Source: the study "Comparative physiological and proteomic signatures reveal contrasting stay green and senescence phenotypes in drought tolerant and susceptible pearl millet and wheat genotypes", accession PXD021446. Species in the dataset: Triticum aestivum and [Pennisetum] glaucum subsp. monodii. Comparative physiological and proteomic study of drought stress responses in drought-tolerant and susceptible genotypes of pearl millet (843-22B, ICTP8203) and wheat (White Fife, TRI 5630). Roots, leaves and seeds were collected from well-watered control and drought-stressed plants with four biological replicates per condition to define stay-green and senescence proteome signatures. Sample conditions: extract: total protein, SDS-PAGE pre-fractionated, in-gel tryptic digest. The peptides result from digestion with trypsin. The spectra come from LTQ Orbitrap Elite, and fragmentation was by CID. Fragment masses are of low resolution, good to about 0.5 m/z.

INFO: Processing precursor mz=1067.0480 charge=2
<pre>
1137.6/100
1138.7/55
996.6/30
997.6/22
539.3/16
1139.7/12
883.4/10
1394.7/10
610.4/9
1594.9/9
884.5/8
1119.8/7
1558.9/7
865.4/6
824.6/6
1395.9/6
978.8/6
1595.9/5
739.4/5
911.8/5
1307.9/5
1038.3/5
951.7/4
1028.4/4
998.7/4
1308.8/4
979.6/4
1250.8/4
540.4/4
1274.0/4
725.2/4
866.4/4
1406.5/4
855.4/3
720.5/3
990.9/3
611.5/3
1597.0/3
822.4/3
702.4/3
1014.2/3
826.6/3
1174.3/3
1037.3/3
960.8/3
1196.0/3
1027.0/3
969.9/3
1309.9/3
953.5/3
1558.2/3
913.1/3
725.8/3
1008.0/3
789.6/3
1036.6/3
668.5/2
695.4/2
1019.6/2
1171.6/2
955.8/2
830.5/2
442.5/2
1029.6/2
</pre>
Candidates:
  AIDYLYSGIPESVDAPPVAR, secure
Share of listed intensity explained: 65%
Bond coverage: 6 of 19
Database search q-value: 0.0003
Source protein: Ubiquitin receptor RAD23 (LOC123149972, A0A3B6RGD2)
Position in protein: 197-216
Residues whose order the peaks leave open: A1-Y6, S7-G8, P10-S12, V13-D14, P16-R20
Peak assignments: 539.3 y5, 610.4 y6 +A, 824.6 y8 +VD, 1137.6 y11 +PES, 1250.8 y12 +I, 1394.7 y14 +SG, 739.4 b6, 883.4 b8 +SG, 996.6 b9 +I, 1594.9 b15, 865.4 b8-18, 855.4 a8, 540.4 y5+i, 611.5 y6+i, 866.4 b8-18+i, 997.6 b9+i, 1138.7 y11+i, 1395.9 y14+i, 1595.9 b15+i